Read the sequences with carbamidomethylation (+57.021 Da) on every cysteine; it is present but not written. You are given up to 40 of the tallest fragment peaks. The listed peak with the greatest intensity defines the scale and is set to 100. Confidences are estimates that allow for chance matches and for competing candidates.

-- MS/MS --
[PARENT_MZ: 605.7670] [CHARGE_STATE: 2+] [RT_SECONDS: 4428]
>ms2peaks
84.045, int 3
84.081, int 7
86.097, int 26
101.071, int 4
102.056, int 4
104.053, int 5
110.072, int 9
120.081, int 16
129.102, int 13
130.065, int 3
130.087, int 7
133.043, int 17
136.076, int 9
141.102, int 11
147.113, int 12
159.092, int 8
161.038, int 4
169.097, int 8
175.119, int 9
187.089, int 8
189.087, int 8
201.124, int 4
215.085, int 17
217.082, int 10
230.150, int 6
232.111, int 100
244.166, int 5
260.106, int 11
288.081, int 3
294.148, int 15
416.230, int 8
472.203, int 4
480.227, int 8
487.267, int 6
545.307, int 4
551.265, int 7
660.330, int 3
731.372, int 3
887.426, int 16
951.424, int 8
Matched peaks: {"84.081": "Imm-K-NH3", "86.097": "Imm-L/I", "104.053": "Imm-M", "129.102": "y1-H2O", "130.087": "y1-NH3", "133.043": "a1", "147.113": "y1", "159.092": "Imm-W", "230.150": "y2-CH4SO", "232.111": "a2", "260.106": "b2", "288.081": "internal GDD", "294.148": "y2", "416.230": "y3-CH4SO", "480.227": "y3", "487.267": "y4-CH4SO", "551.265": "y4", "887.426": "y8-CH4SO", "951.424": "y8"}
Suggested sequence: CVGDDIAWM(+15.99)K (99%)
Modifications: oxidation on M9
Elemental formula: C51H79N13O17S2
Intensity explained: 66%
Backbone bonds with an ion: 5 of 9
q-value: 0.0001
Measured neutral mass: 1209.519 Da
Order not fixed by the main ion series: C1-V2, G3-I6

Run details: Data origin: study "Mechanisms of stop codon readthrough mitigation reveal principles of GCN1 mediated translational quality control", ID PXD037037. The study covers Caenorhabditis elegans and Homo sapiens. The digesting enzyme was trypsin. Peptides were fragmented with HCD and the spectra were recorded on Q Exactive HF.